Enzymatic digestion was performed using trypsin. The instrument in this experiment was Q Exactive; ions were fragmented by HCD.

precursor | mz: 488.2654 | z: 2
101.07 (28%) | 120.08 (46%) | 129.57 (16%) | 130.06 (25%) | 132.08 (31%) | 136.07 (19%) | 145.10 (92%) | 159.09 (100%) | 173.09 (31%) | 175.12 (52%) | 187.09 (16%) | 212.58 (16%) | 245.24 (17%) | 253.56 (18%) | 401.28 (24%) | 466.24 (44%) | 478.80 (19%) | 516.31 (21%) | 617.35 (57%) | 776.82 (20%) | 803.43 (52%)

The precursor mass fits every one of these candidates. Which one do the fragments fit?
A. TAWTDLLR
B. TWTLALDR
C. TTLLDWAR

TAWTDLLR, labeled A. Count of matched b and y ions: 6 for A, 1 for B and 1 for C.

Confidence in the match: 99%
Peak identities: 175.12 y1 +R, 401.28 y3 +LL, 516.31 y4 +D, 617.35 y5 +T, 803.43 y6 +W, 173.09 b2 +TA, 145.10 a2, 159.09 imm W